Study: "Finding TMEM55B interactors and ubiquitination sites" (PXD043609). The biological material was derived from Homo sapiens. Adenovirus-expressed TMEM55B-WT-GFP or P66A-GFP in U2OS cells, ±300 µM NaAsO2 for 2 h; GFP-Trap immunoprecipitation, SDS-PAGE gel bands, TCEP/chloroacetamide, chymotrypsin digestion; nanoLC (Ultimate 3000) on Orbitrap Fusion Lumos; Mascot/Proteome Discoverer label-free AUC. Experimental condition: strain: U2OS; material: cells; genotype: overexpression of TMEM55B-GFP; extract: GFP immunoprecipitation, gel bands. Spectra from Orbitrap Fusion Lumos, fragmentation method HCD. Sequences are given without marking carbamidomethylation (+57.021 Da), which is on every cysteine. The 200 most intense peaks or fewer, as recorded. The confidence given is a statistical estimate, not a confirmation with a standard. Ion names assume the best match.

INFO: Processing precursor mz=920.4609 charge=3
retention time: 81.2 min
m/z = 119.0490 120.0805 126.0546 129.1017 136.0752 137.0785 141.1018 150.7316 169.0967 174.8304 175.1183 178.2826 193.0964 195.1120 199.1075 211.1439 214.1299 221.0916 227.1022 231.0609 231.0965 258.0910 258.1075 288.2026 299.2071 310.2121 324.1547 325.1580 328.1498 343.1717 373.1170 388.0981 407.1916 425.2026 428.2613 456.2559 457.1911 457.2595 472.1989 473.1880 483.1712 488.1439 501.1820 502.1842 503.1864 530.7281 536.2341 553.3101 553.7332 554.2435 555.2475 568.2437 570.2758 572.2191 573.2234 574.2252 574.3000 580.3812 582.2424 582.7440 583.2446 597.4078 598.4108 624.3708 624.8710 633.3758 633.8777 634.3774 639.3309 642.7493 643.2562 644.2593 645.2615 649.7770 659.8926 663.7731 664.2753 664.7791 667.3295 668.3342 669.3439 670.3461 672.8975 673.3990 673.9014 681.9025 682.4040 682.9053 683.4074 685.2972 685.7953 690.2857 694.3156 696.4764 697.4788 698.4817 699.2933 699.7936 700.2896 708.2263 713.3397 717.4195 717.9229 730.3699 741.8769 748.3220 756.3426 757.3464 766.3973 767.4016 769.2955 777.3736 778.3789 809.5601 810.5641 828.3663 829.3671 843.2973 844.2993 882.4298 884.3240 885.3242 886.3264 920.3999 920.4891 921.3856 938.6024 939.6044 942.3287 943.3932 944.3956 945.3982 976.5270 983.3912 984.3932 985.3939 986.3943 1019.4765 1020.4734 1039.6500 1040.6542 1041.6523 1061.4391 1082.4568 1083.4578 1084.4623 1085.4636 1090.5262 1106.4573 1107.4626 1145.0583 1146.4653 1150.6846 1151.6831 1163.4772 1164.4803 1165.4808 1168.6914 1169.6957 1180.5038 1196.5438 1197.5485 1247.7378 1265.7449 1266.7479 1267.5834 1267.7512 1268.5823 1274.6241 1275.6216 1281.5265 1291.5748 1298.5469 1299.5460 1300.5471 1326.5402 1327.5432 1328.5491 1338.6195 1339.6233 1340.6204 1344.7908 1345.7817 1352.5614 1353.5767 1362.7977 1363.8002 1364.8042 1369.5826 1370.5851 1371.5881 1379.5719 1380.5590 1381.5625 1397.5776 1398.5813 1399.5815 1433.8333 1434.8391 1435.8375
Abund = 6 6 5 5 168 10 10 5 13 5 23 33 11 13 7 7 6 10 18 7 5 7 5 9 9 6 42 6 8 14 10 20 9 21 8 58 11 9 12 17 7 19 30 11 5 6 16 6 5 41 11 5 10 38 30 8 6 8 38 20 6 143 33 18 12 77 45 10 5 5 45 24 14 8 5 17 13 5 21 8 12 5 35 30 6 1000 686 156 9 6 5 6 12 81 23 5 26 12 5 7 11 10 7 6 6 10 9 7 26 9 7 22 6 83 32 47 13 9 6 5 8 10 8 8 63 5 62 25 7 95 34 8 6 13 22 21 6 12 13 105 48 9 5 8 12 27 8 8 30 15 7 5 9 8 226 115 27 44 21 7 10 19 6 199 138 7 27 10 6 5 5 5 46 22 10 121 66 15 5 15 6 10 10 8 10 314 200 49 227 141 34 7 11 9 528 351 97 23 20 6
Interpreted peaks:
y1	175.1183
y2	288.2026
y5	597.4078
y5(2+)	299.2071
y6	696.4764
y7	809.5601
y8	938.6024
y9	1039.6500
y10	1168.6914
y11	1265.7449
y11(2+)	633.3758
y12	1362.7977
y12(2+)	681.9025
y13	1433.8333
y13(2+)	717.4195
b2	214.1299
b3	343.1717
b4	456.2559
b5	553.3101
b6	713.3397
b7	828.3663
b8	943.3932
b8(2+)	472.1989
b9	1106.4573
b9(2+)	553.7332
b10	1163.4772
b10(2+)	582.2424
b11	1326.5402
b11(2+)	663.7731
b12	1397.5776
b12(2+)	699.2933
y5-17	580.3812
y10-18	1150.6846
y11-18	1247.7378
y11-18(2+)	624.3708
y12-18	1344.7908
y12-18(2+)	672.8975
b12-18	1379.5719
b12-17	1380.5590
b12-18(2+)	690.2857
a4	428.2613
a11	1298.5469
a12	1369.5826
int(AP-28)	141.1018
int(AP)	169.0967
int(YG-28)	193.0964
int(PP)	195.1120
int(PE-28)	199.1075
int(LP)	211.1439
int(YG)	221.0916
int(PE)	227.1022
int(DD)	231.0609
int(ET)	231.0965
int(PC)	258.0910
int(IVP)	310.2121
int(PPE)	324.1547
int(PET)	328.1498
int(PCD)	373.1170
int(PPET)	425.2026
int(PETE)	457.1911
int(PCDD)	488.1439
int(PPETE)	554.2435
int(PETEI)	570.2758
int(PPETEI)	667.3295
int(PETEIV)	669.3439
int(PCDDYG)	708.2263
immonium Y	136.0752
immonium Y isotope	137.0785
int(PPE) isotope	325.1580
b4 isotope	457.2595
int(PPETE) isotope	555.2475
b10(2+) isotope	582.7440
b10(2+) 2nd isotope	583.2446
y5 isotope	598.4108
y11-18(2+) isotope	624.8710
y11(2+) isotope	633.8777
y11(2+) 2nd isotope	634.3774
b11(2+) isotope	664.2753
b11(2+) 2nd isotope	664.7791
int(PPETEI) isotope	668.3342
int(PETEIV) isotope	670.3461
y12-18(2+) isotope	673.3990
y12-18(2+) 2nd isotope	673.9014
y12(2+) isotope	682.4040
y12(2+) 2nd isotope	682.9053
y12(2+) 3rd isotope	683.4074
y6 isotope	697.4788
y6 2nd isotope	698.4817
b12(2+) isotope	699.7936
b12(2+) 2nd isotope	700.2896
y13(2+) isotope	717.9229
y7 isotope	810.5641
b7 isotope	829.3671
y8 isotope	939.6044
b8 isotope	944.3956
b8 2nd isotope	945.3982
y9 isotope	1040.6542
y9 2nd isotope	1041.6523
b9 isotope	1107.4626
y10-18 isotope	1151.6831
b10 isotope	1164.4803
b10 2nd isotope	1165.4808
y10 isotope	1169.6957
y11 isotope	1266.7479
y11 2nd isotope	1267.7512
a11 isotope	1299.5460
a11 2nd isotope	1300.5471
b11 isotope	1327.5432
b11 2nd isotope	1328.5491
y12 isotope	1363.8002
y12 2nd isotope	1364.8042
a12 isotope	1370.5851
a12 2nd isotope	1371.5881
b12-17 isotope	1381.5625
b12 isotope	1398.5813
b12 2nd isotope	1399.5815
y13 isotope	1434.8391
y13 2nd isotope	1435.8375
Call: RGELPCDDYGYAPPETEIVPLVLR [secure, 99%]
Precursor mass error: -1.0 ppm | Bonds covered: 20 of 23 | Protein match: Sterol regulatory element-binding protein cleavage-activating protein (SCAP, Q12770) | Location: 750-773 | Protein's organism: Homo sapiens | Order taken from the database: R1-G2, P20-V22